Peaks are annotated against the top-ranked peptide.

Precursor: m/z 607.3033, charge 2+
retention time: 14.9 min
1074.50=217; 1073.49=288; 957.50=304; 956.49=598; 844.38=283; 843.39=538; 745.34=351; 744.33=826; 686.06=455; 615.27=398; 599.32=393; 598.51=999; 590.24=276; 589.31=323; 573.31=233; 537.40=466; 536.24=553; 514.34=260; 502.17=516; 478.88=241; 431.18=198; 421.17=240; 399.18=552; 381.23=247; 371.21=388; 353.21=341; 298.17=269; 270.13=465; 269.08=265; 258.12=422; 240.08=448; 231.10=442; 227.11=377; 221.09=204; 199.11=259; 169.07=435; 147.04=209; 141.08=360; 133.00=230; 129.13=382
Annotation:
| m/z | ion |
|---|---|
| 514.34 | y4+ |
| 615.27 | y5+ |
| 744.33 | y6+ |
| 843.39 | y7+ |
| 956.49 | y8+ |
| 478.88 | y8++ |
| 258.12 | b2+ |
| 371.21 | b3+ |
| 240.08 | b2-H2O+ |
| 353.21 | b3-H2O+ |
| 598.51 | precursor-H2O++ |
| 745.34 | y6+ isotope |
| 844.38 | y7+ isotope |
| 957.50 | y8+ isotope |
Peptide call: QQ(+0.98)LVETHMAR (60%); alternatively Q(+0.98)QLVETHMAR (35%)
Too few site-determining ions to place the modification firmly.

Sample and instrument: Sample: Homo sapiens. Sample conditions: material: cerebrospinal fluid; clinical group: non-pregnant. Digest: trypsin. Instrument: Orbitrap Fusion Lumos, HCD. Fragment tolerance: 0.5 m/z.